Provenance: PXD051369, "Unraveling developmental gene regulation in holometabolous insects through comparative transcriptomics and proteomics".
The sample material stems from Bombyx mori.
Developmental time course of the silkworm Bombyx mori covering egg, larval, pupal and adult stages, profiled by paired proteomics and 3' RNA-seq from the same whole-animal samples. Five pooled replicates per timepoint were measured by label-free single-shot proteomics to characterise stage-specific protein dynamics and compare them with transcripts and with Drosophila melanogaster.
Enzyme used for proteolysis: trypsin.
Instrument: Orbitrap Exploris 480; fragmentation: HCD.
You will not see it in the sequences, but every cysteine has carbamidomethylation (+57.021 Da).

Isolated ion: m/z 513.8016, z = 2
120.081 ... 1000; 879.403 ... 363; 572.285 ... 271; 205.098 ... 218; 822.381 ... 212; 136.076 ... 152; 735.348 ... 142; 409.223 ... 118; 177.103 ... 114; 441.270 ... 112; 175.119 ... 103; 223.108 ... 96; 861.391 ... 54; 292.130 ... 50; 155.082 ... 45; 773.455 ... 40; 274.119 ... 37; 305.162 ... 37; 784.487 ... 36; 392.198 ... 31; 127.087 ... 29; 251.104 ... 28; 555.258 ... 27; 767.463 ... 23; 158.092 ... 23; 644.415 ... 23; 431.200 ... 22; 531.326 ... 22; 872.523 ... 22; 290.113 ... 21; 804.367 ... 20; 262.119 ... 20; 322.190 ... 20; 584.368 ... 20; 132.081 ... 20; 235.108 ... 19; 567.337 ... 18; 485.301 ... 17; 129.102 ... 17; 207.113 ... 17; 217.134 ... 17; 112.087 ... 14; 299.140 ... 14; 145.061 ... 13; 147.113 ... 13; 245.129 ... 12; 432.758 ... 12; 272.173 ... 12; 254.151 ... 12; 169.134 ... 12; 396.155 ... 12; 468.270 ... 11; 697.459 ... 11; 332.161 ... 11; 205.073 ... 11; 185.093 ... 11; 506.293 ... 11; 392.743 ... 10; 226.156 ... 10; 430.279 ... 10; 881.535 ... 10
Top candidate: GPVELTGVVR - strong
Calculated monoisotopic mass: 1025.5869 Da
Mass error: +1.7 ppm
Intensity explained: 9%
Bond coverage: 6 of 9
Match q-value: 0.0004
Measured neutral mass: 1025.589 Da
Stretches of unproven order: G1-P2, G7-V9
Peak labels: 175.119: y1 +R | 430.279: y4 +GVV | 531.326: y5 +T | 644.415: y6 +L | 773.455: y7 +E | 872.523: y8 +V | 155.082: b2 +GP | 254.151: b3 +V | 158.092: y1-NH3 | 127.087: a2 | 226.156: a3 | 112.087: imm(R-NH3)
Probable second peptide in the scan: FGSYYSFR/2 at m/z 513.74, with 205.098: b2 | 292.130: b3 | 322.190: y2 | 409.223: y3 | 572.285: y4 | 735.348: y5 | 822.381: y6 | 879.403: y7